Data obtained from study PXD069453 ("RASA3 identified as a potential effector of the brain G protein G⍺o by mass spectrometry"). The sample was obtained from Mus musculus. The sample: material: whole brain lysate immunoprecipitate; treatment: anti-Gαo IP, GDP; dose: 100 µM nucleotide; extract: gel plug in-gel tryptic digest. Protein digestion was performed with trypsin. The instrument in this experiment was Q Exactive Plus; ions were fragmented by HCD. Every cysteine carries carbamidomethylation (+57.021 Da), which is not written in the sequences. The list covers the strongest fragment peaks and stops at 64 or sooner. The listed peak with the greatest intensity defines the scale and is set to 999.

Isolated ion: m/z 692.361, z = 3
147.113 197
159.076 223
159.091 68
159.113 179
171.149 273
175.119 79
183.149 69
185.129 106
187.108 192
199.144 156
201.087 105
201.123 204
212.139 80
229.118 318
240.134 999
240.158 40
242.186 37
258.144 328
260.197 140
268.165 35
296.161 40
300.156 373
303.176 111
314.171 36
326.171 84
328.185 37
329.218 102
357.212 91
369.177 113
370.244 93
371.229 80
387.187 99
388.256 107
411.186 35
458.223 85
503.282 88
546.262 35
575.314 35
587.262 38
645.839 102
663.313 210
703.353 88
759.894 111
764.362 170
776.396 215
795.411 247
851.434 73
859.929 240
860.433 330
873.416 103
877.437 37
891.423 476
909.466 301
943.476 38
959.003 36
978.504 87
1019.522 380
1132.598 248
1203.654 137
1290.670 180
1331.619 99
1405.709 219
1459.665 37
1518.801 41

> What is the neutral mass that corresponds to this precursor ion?
Using (m/z − 1.00728) × 3, the mass is 2074.061 Da.

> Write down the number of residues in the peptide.
Length: 19 residues.

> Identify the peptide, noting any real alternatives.
ASVVEALDSALKDICDQIK
Estimated confidence: secure, 99%

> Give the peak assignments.
y1 at 147.11, y2 at 260.20, y3 at 388.26, y4 at 503.28, y5 at 663.31, y6 at 776.40, y7 at 891.42, y8 at 1019.52, y9 at 1132.60, y11 at 1290.67, y11++ at 645.84, y12 at 1405.71, y12++ at 703.35, y13++ at 759.89, y14++ at 795.41, y15++ at 859.93, y16++ at 909.47, y17++ at 959.00, b2 at 159.08, b3 at 258.14, b4 at 357.21, b10 at 943.48, y2-H2O at 242.19, y3-H2O at 370.24, y3-NH3 at 371.23, y7-H2O at 873.42, b3-H2O at 240.13, a4 at 329.22, int SV-CO at 159.11, int VV-CO at 171.15, int AL at 185.13, int SV at 187.11, int VV at 199.14, int EA at 201.09, int VE-CO at 201.12, int VE at 229.12, int EAL-H2O at 296.16, int VEA at 300.16, int EAL at 314.17, int VVE at 328.19, int ALDS at 387.19, y15++ isotope at 860.43